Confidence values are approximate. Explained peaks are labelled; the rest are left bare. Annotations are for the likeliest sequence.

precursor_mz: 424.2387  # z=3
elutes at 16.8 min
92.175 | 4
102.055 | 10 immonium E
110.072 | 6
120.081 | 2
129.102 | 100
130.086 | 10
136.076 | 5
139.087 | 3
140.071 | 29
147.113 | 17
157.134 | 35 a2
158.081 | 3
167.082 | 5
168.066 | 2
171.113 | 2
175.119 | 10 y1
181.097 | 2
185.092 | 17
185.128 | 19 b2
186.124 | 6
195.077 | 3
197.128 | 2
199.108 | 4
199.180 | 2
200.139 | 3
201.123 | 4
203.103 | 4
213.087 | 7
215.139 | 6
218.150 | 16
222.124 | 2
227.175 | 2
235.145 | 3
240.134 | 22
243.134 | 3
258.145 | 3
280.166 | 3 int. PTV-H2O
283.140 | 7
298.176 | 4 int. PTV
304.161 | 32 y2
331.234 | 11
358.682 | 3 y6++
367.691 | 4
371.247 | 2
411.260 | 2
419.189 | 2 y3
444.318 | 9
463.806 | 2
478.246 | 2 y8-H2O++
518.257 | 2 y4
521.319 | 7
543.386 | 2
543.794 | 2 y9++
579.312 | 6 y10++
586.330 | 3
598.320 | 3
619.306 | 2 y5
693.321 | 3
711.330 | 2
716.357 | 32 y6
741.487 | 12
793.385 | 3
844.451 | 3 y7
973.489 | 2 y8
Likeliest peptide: IAIEKPTVDER, 0.99
Formula: C55H95N15O19
Theoretical neutral mass: 1269.6929 Da
Precursor mass error: +1.1 ppm
Intensity explained: 31%
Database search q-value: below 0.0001
Observed mass: 1269.694 Da
Order not shown by the fragments: none

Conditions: Species: Aliivibrio salmonicida LFI1238. Experimental condition: strain: LFI1238; medium: minimal medium with 1% beta-chitin as sole carbon source; time: mid-exponential phase. Enzyme used for proteolysis: trypsin. Acquisition: HCD on Q Exactive.